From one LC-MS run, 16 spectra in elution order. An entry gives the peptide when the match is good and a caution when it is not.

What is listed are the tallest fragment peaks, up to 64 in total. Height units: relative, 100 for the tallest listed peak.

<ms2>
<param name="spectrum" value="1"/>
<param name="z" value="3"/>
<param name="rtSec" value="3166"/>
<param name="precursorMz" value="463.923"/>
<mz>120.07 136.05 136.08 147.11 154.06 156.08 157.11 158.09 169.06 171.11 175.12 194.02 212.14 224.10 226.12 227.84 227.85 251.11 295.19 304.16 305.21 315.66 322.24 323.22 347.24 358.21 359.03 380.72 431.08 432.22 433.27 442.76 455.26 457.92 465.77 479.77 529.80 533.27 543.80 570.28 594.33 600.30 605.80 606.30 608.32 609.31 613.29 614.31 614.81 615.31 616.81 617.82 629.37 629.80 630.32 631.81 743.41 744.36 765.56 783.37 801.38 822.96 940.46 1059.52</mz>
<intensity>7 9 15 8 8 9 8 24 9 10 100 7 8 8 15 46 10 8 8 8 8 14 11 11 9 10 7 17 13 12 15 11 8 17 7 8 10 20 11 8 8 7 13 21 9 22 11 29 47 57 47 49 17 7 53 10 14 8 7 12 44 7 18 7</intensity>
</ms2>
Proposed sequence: [+304.2071]-QRGNPTQER (99%)
Explained intensity: 42%
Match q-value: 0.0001
Protein match: Zinc finger protein with KRAB and SCAN domains 8 (ZKSCAN8, Q15776)
Residues: 312-320
Order not fixed by the main ion series: none
What each peak is: 157.11 y1-18 | 158.09 y1-17 | 175.12 y1 | 295.19 b2^2+ | 304.16 y2 | 305.21 tag ion | 315.66 y5^2+ | 380.72 b4^2+ | 432.22 y3 | 433.27 b1 | 457.92 precursor-18^3+ | 479.77 b6^2+ | 533.27 y4 | 543.80 b7^2+ | 608.32 b8^2+ | 613.29 y5-17 | 629.37 b3-17 | 630.32 y5 | 743.41 b4-17 | 744.36 y6 | 783.37 y7-18 | 801.38 y7 | 940.46 y8-17

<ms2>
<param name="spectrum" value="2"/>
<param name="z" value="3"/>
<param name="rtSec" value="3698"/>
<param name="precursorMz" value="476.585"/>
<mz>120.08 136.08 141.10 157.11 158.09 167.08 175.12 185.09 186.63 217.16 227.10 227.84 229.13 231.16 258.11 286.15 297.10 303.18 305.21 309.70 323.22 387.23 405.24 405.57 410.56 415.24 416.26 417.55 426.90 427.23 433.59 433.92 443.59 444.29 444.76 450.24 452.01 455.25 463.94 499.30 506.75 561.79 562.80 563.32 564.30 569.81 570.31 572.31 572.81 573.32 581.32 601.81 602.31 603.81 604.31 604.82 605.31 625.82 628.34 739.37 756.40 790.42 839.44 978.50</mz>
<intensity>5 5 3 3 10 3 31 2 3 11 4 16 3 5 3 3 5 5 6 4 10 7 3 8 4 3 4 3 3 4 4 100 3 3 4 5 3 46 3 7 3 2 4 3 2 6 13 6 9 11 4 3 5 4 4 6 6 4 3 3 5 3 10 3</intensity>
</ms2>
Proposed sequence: [+304.2071]-RM[+15.9949]QEM[+15.9949]LQR (90%)
Explained intensity: 28%
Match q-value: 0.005
Protein match: Septin-5 (SEPTIN5, Q99719)
Residues: 354-361
Order not fixed by the main ion series: M2-M5
What each peak is: 157.11 y1-18 | 158.09 y1-17 | 175.12 y1 | 231.16 b1^2+ | 286.15 y2-17 | 303.18 y2 | 305.21 tag ion | 416.26 y3 | 455.25 precursor-64^3+ | 499.30 y4-64 | 506.75 b5^2+ | 628.34 y5-64 | 756.40 y6-64

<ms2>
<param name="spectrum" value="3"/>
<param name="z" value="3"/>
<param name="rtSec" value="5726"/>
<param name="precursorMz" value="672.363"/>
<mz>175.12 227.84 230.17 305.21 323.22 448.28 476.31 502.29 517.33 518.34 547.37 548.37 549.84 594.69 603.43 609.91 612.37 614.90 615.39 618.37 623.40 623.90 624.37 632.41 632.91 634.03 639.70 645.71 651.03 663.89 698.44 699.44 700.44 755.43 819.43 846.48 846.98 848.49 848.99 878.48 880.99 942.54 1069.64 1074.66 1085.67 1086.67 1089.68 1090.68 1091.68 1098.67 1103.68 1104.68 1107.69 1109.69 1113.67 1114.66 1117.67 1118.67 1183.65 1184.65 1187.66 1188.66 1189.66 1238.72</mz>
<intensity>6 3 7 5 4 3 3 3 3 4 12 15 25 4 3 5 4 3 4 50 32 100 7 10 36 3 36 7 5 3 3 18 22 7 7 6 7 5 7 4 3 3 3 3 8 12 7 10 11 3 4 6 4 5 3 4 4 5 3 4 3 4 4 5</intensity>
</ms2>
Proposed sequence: [+304.2071]-M[+15.9949]NIAS[+79.9663]PGTVHK[+304.2071]R (90%)
Explained intensity: 16%
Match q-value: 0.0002
Protein match: SNF-related serine/threonine-protein kinase (SNRK, Q9NRH2)
Residues: 514-525
Order not fixed by the main ion series: M1-S5, P6-K11
What each peak is: 175.12 y1 | 305.21 tag ion | 502.29 b2-64 | 549.84 y7^2+ | 639.70 precursor-98^3+ | 651.03 precursor-64^3+ | 819.43 b5-98 | 1098.67 y7 | 1238.72 y9-98

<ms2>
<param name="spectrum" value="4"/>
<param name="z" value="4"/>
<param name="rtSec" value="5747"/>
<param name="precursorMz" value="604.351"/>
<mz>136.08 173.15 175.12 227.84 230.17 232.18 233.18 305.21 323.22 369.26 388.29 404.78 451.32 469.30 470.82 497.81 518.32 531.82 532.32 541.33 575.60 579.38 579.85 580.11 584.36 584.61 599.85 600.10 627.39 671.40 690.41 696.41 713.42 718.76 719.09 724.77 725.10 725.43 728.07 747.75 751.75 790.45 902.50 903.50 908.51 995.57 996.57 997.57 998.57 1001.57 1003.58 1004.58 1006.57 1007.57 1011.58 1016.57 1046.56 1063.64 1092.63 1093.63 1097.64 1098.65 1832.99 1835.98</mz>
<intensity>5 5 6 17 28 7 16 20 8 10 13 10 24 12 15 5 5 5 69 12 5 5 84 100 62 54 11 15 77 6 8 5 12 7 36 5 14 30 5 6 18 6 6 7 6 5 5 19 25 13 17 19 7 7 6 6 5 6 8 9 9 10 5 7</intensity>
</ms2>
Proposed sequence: [+304.2071]-K[+304.2071]AEGS[+79.9663]PSEGK[+304.2071]K[+304.2071] (99%)
Explained intensity: 44%
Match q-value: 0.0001
Protein match: Ribosome-binding protein 1 (RRBP1, Q9P2E9)
Residues: 569-579
Order not fixed by the main ion series: P6-E8, G9-K10
What each peak is: 305.21 tag ion | 369.26 b1^2+ | 404.78 b2^2+ | 451.32 y1 | 469.30 b3^2+ | 470.82 y3^2+ | 497.81 b4^2+ | 532.32 b5-98^2+ | 579.85 precursor-98^4+ | 580.11 precursor-98^4+ iso1 | 599.85 precursor-18^4+ | 600.10 precursor-17^4+ | 627.39 y6^2+ | 690.41 y8-98^2+ | 790.45 y10-98^2+ | 1063.64 b5-98

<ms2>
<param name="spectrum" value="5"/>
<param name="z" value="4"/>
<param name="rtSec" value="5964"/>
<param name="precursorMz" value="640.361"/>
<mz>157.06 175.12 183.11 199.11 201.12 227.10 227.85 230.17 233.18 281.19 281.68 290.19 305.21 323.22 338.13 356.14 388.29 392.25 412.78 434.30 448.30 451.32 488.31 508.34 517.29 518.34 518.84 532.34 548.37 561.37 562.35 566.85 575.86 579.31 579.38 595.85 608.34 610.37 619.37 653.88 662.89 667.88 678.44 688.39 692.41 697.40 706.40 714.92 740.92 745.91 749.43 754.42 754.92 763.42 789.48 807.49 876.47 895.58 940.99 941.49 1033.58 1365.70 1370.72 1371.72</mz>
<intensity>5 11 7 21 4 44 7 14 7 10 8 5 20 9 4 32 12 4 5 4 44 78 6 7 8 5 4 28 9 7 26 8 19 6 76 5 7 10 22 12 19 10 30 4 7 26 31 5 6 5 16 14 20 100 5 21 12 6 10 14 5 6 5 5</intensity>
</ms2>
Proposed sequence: [+304.2071]-SK[+304.2071]APASSSSNPEEVQK[+304.2071] (99%)
Explained intensity: 80%
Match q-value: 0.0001
Protein match: Kanadaptin (SLC4A1AP, Q9BWU0)
Residues: 33-48
Order not fixed by the main ion series: P4-A5, P11-E12
What each peak is: 199.11 internal PE-28 | 227.10 internal PE | 281.68 y2-17^2+ | 290.19 y2^2+ | 305.21 tag ion | 338.13 internal PEE-18 | 356.14 internal PEE | 392.25 b1 | 412.78 b2^2+ | 448.30 b3^2+ | 451.32 y1 | 488.31 b4-17^2+ | 517.29 y6^2+ | 532.34 b5^2+ | 561.37 y2-18 | 562.35 y2-17 | 566.85 b6-18^2+ | 575.86 b6^2+ | 579.38 y2 | 610.37 b7-18^2+ | 619.37 b7^2+ | 653.88 b8-18^2+ | 662.89 b8^2+ | 678.44 y3 | 697.40 b9-18^2+ | 706.40 b9^2+ | 754.42 b10-18^2+ | 754.92 b10-17^2+ | 763.42 b10^2+ | 789.48 y4-18 | 807.49 y4 | 876.47 b12^2+ | 895.58 b3 | 940.99 b13^2+ | 941.49 b13^2+ iso1 | 1033.58 y6

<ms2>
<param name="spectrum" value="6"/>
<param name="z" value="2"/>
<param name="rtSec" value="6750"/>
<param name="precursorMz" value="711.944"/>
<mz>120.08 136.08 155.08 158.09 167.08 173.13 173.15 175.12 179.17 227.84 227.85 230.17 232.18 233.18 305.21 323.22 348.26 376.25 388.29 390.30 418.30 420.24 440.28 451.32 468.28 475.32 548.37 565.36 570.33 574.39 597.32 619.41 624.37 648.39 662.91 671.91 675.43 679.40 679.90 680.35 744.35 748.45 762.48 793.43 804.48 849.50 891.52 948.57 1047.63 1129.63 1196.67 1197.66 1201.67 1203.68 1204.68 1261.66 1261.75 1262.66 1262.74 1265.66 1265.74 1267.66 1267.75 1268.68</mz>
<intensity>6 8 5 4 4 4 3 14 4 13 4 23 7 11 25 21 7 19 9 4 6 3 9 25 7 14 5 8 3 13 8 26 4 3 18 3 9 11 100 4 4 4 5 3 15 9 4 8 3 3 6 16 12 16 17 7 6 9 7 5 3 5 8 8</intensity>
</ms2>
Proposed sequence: [+304.2071]-AVVTEPAK[+304.2071] (99%)
Explained intensity: 27%
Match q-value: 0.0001
Protein match: Zinc finger protein 638 (ZNF638, Q14966)
Residues: 1867-1874
Order not fixed by the main ion series: P6-A7
What each peak is: 305.21 tag ion | 348.26 a1 | 376.25 b1 | 451.32 y1 | 475.32 b2 | 574.39 b3 | 619.41 y3 | 675.43 b4 | 748.45 y4 | 804.48 b5 | 849.50 y5 | 948.57 y6 | 1047.63 y7

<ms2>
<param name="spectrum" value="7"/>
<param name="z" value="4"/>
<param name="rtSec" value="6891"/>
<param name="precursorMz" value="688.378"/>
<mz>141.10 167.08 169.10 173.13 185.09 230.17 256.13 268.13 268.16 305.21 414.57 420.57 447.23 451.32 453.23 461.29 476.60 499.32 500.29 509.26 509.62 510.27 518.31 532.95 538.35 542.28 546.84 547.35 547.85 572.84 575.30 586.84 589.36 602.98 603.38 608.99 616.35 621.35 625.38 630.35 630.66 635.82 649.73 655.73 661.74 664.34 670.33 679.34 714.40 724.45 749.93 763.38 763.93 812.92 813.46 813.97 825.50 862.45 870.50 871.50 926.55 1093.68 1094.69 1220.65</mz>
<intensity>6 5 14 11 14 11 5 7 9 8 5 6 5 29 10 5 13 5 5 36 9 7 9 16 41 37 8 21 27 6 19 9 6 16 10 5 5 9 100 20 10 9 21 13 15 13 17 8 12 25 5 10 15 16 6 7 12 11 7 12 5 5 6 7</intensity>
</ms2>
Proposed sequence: [+304.2071]-K[+304.2071]S[+79.9663]DNHSPAVVTTTVSSK[+304.2071] (99%)
Explained intensity: 63%
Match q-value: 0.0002
Protein match: Ankyrin repeat domain-containing protein 17 (ANKRD17, O75179)
Residues: 1634-1650
Order not fixed by the main ion series: K1-D3, N4-H5, P7-A8
What each peak is: 141.10 internal PA-28 | 167.08 internal SP-18 | 169.10 internal PA | 185.09 internal SP | 256.13 internal SPA | 268.16 internal PAV | 305.21 tag ion | 451.32 y1 | 453.23 b6^3+ | 461.29 b3-98^2+ | 509.26 b8^3+ | 510.27 b3^2+ | 518.31 b4-98^2+ | 538.35 y2 | 542.28 b9^3+ | 575.30 b10^3+ | 586.84 b5-98^2+ | 608.99 b11^3+ | 625.38 y3 | 630.35 b6-98^2+ | 635.82 b5^2+ | 670.33 b6-18^2+ | 679.34 b6^2+ | 714.40 b8-98^2+ | 724.45 y4 | 763.38 b8^2+ | 763.93 b9-98^2+ | 812.92 b9^2+ | 813.46 b10-98^2+ | 813.97 b10-98^2+ iso1 | 825.50 y5 | 862.45 b10^2+ | 926.55 y6

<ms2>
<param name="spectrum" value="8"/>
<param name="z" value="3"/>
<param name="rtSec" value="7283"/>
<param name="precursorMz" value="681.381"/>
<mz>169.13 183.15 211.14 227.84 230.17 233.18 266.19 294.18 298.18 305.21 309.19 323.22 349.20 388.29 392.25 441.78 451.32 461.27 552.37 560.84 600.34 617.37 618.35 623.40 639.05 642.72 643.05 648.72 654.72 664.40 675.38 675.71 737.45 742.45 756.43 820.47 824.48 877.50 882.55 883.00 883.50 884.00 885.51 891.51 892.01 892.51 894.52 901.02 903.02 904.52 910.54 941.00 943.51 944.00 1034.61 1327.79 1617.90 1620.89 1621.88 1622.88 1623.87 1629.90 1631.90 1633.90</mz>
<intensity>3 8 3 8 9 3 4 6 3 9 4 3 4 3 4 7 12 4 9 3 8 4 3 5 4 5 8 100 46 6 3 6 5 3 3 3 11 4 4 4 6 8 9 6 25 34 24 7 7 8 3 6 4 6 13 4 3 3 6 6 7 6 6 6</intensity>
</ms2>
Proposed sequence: [+304.2071]-SS[+79.9663]RPPVPISNATK[+304.2071] (95%)
Explained intensity: 39%
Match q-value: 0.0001
Protein match: Calmodulin-regulated spectrin-associated protein 1 (CAMSAP1, Q5T5Y3)
Residues: 357-369
Order not fixed by the main ion series: P4-V6, P7-I8
What each peak is: 294.18 internal PPV | 298.18 internal PIS | 305.21 tag ion | 309.19 b3-98^2+ | 392.25 b1 | 451.32 y1 | 461.27 b2-98 | 552.37 y2 | 560.84 b8-98^2+ | 617.37 b3-98 | 623.40 y3 | 648.72 precursor-98^3+ | 664.40 y10^2+ | 675.38 precursor-18^3+ | 675.71 precursor-17^3+ | 737.45 y4 | 742.45 y11^2+ | 824.48 y5 | 910.54 b6-98 | 1034.61 y7 | 1327.79 y10

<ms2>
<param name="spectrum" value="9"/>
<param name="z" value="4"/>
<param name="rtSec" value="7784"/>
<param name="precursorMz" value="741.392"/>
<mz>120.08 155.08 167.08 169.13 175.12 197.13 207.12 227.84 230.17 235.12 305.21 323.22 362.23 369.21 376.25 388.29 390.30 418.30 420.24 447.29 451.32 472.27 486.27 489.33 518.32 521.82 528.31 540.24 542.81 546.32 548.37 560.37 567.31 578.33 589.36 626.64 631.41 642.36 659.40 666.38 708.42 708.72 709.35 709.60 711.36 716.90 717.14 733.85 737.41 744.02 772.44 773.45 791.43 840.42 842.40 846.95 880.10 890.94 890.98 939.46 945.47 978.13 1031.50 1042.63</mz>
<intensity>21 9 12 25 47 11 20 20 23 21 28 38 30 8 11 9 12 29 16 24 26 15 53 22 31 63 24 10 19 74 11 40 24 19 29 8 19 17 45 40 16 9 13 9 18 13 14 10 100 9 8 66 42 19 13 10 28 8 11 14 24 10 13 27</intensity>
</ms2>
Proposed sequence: [+304.2071]-DFVAPHLAQPTGSQS[+79.9663]PPPGSK[+304.2071]R (70%); or [+304.2071]-DFVAPHLAQPTGS[+79.9663]QSPPPGSK[+304.2071]R (15%); or [+304.2071]-DFVAPHLAQPT[+79.9663]GSQSPPPGSK[+304.2071]R (5%)
Protein match: FAST kinase domain-containing protein 4 (TBRG4, Q969Z0)
Residues: 539-560
What each peak is, taking the likeliest candidate: 120.08 Imm-F | 175.12 y1 | 305.21 tag ion | 420.24 b1 | 486.27 b6^2+ | 521.82 y7^2+ | 542.81 b7^2+ | 567.31 b2 | 578.33 b8^2+ | 642.36 b9^2+ | 666.38 b3 | 716.90 precursor-98^4+ | 717.14 precursor-98^4+ iso1 | 737.41 b4 | 791.43 y13-98^2+ | 840.42 y13^2+ | 890.98 y15-98^2+ | 1042.63 y7

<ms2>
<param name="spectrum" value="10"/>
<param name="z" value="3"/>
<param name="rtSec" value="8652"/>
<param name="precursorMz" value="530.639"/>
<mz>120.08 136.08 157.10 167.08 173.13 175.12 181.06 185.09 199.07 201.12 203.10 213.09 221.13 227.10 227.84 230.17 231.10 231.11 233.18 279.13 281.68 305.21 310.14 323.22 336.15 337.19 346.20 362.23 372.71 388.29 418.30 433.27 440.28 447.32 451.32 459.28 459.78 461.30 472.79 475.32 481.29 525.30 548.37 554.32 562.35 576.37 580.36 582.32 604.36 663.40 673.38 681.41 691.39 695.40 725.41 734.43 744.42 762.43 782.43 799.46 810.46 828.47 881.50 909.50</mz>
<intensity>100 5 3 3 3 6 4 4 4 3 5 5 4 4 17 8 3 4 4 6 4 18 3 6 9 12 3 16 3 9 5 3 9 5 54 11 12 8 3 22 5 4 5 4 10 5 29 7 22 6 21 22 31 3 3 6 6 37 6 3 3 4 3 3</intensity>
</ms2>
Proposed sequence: [+304.2071]-GLESAFTEK[+304.2071] (99%)
Explained intensity: 67%
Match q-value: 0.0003
Protein match: A-kinase anchor protein 13 (AKAP13, Q12802)
Residues: 1291-1299
Order not fixed by the main ion series: none
What each peak is: 120.08 Imm-F | 203.10 internal TE-28 | 213.09 internal TE-18 | 231.10 internal TE | 281.68 y2-18^2+ | 305.21 tag ion | 362.23 b1 | 447.32 a2 | 451.32 y1 | 475.32 b2 | 562.35 y2-18 | 576.37 a3 | 580.36 y2 | 604.36 b3 | 663.40 y3-18 | 673.38 b4-18 | 681.41 y3 | 691.39 b4 | 734.43 a5 | 744.42 b5-18 | 762.43 b5 | 810.46 y4-18 | 828.47 y4 | 881.50 y5-18 | 909.50 b6

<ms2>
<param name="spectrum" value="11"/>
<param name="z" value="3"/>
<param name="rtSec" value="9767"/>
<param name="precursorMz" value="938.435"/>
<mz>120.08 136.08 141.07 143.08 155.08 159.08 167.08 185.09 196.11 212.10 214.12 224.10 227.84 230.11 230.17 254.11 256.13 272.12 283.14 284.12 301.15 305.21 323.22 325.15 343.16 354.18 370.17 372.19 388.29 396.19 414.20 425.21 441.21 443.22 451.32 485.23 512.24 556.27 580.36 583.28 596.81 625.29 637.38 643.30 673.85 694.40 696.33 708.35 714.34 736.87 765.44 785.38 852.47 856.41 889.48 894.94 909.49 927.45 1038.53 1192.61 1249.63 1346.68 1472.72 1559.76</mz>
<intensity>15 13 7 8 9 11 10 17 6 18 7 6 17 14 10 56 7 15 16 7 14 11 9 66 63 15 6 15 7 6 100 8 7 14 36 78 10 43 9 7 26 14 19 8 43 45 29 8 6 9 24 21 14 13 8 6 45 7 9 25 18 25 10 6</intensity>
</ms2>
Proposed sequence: [+42.0106]-AASAAAASAAAASAASGS[+79.9663]PGPGEGSAGGEK[+304.2071] (95%)
Explained intensity: 84%
Protein match: Transcription intermediary factor 1-beta (TRIM28, Q13263)
Residues: 2-31
Order not fixed by the main ion series: A1-A2, S13-S18, P21-G22
What each peak is: 141.07 internal AS-18 | 143.08 internal AA | 155.08 internal PG | 159.08 internal AS | 167.08 b2-18 | 185.09 b2 | 212.10 internal GPG | 214.12 internal AAA | 230.11 internal ASA | 254.11 b3-18 | 272.12 b3 | 284.12 internal PGE | 301.15 internal ASAA | 305.21 tag ion | 325.15 b4-18 | 343.16 b4 | 396.19 b5-18 | 414.20 b5 | 451.32 y1 | 485.23 b6 | 556.27 b7 | 580.36 y2 | 596.81 y10^2+ | 625.29 b8-18 | 637.38 y3 | 643.30 b8 | 673.85 y12^2+ | 694.40 y4 | 696.33 b9-18 | 708.35 y13-98^2+ | 714.34 b9 | 736.87 y14-98^2+ | 765.44 y5 | 785.38 b10 | 852.47 y6 | 856.41 b11 | 894.94 y18-98^2+ | 909.49 y7 | 927.45 b12 | 1038.53 y8 | 1192.61 y10 | 1249.63 y11 | 1346.68 y12 | 1472.72 y14-98 | 1559.76 y15-98

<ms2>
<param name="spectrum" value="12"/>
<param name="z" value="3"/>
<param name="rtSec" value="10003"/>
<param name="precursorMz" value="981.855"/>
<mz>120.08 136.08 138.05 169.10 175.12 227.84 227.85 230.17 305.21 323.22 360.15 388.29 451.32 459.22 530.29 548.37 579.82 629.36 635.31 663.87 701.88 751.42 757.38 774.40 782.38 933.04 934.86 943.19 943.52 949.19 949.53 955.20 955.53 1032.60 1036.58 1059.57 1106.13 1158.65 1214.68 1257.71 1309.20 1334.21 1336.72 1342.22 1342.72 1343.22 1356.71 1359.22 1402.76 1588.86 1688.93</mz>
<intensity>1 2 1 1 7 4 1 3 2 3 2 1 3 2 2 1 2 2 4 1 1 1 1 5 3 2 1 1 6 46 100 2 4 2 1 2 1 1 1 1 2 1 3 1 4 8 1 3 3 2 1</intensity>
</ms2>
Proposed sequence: [+304.2071]-S[+79.9663]REDLTAVVSVSTK[+304.2071]FPAYER (98%)
Explained intensity: 74%
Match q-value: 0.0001
Protein match: Tight junction protein 2 (TJP2, Q9UDY2)
Residues: 702-721
Order not fixed by the main ion series: S1-D4, L5-V9, S12-T13, P16-E19
What each peak is: 120.08 Imm-F | 136.08 Imm-Y | 175.12 y1 | 305.21 tag ion | 530.29 b7-98^2+ | 579.82 b8-98^2+ | 629.36 b9-98^2+ | 635.31 y5 | 701.88 y9^2+ | 751.42 y10^2+ | 774.40 b4-98 | 782.38 y6 | 949.19 precursor-98^3+ | 949.53 precursor-98^3+ iso1 | 1032.60 b14-98^2+ | 1036.58 y16^2+ | 1059.57 b7-98 | 1106.13 b15-98^2+ | 1214.68 y7 | 1257.71 b9-98 | 1402.76 y9 | 1588.86 y11

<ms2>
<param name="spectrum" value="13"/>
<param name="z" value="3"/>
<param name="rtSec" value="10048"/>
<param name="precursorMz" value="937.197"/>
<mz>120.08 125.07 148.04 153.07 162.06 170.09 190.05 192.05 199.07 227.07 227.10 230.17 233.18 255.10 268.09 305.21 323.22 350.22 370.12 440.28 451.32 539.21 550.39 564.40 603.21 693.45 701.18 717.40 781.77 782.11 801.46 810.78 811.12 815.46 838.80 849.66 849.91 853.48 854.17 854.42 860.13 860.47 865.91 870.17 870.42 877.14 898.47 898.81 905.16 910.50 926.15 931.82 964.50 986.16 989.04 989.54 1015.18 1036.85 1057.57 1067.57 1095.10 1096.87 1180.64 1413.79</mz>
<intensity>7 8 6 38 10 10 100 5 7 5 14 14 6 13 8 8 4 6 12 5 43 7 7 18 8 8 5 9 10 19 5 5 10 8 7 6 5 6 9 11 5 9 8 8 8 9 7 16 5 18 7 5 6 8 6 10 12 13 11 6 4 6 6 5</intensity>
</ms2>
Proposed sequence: [+304.2071]-AK[+304.2071]FEEYGPVIEC[+57.0215]DIVK[+304.2071] (90%)
Explained intensity: 14%
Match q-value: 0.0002
Order not fixed by the main ion series: A1-G7, P8-V9, E11-I14
What each peak is: 120.08 Imm-F | 305.21 tag ion | 451.32 y1 | 550.39 y2 | 717.40 b7^2+ | 815.46 b9^2+ | 1067.57 y6 | 1180.64 y7

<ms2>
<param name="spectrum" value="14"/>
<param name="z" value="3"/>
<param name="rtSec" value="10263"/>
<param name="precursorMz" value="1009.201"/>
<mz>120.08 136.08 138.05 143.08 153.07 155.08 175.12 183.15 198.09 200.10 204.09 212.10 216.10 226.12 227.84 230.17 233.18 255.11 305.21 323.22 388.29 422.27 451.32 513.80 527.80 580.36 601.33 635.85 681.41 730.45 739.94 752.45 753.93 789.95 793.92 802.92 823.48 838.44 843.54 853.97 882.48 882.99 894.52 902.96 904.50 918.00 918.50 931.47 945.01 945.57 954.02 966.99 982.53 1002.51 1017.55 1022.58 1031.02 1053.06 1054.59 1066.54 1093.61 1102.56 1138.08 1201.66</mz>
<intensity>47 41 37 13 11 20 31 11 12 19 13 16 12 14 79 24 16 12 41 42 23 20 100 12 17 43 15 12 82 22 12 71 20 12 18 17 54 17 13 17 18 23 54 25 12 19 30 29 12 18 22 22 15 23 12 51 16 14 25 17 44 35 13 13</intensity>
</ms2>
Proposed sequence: [+304.2071]-LRSS[+79.9663]LIFSTSQAEGAAGAAAATEK[+304.2071] (60%); or [+304.2071]-LRS[+79.9663]SLIFSTSQAEGAAGAAAATEK[+304.2071] (40%)
Protein match: Protein FAM83H (FAM83H, Q6ZRV2)
Residues: 682-705
What each peak is, taking the likeliest candidate: 120.08 Imm-F | 143.08 internal AA | 198.09 internal SQ-18 | 200.10 internal QA | 216.10 internal SQ | 305.21 tag ion | 422.27 b5-98^2+ | 451.32 y1 | 527.80 b6^2+ | 580.36 y2 | 601.33 b7^2+ | 635.85 b8-18^2+ | 681.41 y3 | 730.45 b4-98 | 752.45 y4 | 753.93 b11-98^2+ | 793.92 b11-18^2+ | 802.92 b11^2+ | 823.48 y5 | 838.44 b12^2+ | 843.54 b5-98 | 853.97 b13-98^2+ | 882.48 b14-98^2+ | 882.99 b14-98^2+ iso1 | 894.52 y6 | 902.96 b13^2+ | 918.00 b15-98^2+ | 918.50 b15-98^2+ iso1 | 931.47 b14^2+ | 966.99 b15^2+ | 1002.51 b16^2+ | 1017.55 b18-98^2+ | 1022.58 y8 | 1031.02 b17^2+ | 1053.06 b19-98^2+ | 1054.59 b6 | 1066.54 b18^2+ | 1093.61 y9 | 1201.66 b7

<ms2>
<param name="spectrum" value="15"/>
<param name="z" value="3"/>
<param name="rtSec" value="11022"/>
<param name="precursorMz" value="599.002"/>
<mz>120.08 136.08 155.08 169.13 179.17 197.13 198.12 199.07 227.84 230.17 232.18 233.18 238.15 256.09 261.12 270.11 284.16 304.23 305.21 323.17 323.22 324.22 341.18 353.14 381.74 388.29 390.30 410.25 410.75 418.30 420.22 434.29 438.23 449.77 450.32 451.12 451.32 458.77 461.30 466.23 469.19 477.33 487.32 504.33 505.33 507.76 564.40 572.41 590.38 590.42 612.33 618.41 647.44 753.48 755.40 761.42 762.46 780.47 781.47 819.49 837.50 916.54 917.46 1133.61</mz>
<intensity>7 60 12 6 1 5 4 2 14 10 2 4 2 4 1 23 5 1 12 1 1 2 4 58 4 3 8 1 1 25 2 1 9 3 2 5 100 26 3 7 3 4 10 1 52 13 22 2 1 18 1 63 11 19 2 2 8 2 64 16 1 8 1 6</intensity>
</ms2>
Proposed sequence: [+304.2071]-LSLYPGDT[+79.9663]IK[+304.2071] (99%)
Explained intensity: 77%
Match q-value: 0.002
Protein match: Tyrosine-protein phosphatase non-receptor type 13 (PTPN13, Q12923)
Residues: 501-510
Order not fixed by the main ion series: G6-T8
What each peak is: 136.08 Imm-Y | 155.08 internal PG | 261.12 internal YP | 270.11 internal PGD | 305.21 tag ion | 324.22 y3-98^2+ | 381.74 y4-98^2+ | 390.30 a1 | 410.25 y5-98^2+ | 418.30 b1 | 434.29 y1-17 | 451.12 internal PGDT[+79.9663] | 451.32 y1 | 458.77 y6-98^2+ | 477.33 a2 | 487.32 b2-18 | 505.33 b2 | 507.76 y6^2+ | 564.40 y2 | 590.42 a3 | 618.41 b3 | 647.44 y3-98 | 753.48 a4 | 762.46 y4-98 | 781.47 b4 | 819.49 y5-98 | 916.54 y6-98 | 917.46 y5 | 1133.61 b8-98

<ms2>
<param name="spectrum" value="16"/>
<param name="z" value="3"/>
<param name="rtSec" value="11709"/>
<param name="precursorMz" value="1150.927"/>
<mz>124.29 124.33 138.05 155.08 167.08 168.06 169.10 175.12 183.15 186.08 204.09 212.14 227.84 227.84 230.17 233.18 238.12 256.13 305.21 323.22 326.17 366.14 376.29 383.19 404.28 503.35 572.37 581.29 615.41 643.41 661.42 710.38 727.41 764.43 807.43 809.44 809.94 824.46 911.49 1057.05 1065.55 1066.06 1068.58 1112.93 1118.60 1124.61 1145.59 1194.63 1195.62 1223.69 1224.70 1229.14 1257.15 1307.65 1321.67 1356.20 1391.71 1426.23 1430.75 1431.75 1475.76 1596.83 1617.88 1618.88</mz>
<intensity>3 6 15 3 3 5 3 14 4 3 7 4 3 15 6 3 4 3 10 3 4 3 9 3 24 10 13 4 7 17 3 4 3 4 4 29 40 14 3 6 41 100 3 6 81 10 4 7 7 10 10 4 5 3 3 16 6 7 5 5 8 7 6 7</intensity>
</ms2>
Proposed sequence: [+304.2071]-VVS[+79.9663]APTGPLDPASAADGLPRPWSPPPTGSLR (60%); or [+304.2071]-VVSAPT[+79.9663]GPLDPASAADGLPRPWSPPPTGSLR (30%)
Protein match: Semaphorin-6B (SEMA6B, Q9H3T3)
Residues: 800-830
What each peak is, taking the likeliest candidate: 175.12 y1 | 238.12 internal PTG-18 | 256.13 internal PTG | 305.21 tag ion | 326.17 internal PLD | 376.29 a1 | 383.19 internal GPLD | 404.28 b1 | 503.35 b2 | 572.37 b3-98 | 581.29 internal PTGPLD | 643.41 b4-98 | 710.38 y7-17 | 727.41 y7 | 807.43 y8-17 | 809.44 y15^2+ | 809.94 y15^2+ iso1 | 824.46 y8 | 911.49 y9 | 1057.05 y21-17^2+ | 1065.55 y21^2+ | 1066.06 y21^2+ iso1 | 1194.63 y11 | 1195.62 y11 iso1 | 1223.69 b10-98 | 1224.70 b10-98 iso1 | 1321.67 b10 | 1430.75 y13-17 | 1431.75 y13-17 iso1 | 1617.88 y15 | 1618.88 y15 iso1

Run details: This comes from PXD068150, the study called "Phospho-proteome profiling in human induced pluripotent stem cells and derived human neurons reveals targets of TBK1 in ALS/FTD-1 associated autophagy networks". The sample is from Homo sapiens. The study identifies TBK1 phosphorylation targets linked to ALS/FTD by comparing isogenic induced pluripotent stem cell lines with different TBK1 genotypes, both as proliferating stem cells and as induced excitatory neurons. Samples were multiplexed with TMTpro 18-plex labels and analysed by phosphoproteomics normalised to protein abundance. Recorded for this sample: method: TMTpro 18-plex, Orbitrap HCD MS2. Cleaved with trypsin. Ion dissociation was performed by HCD.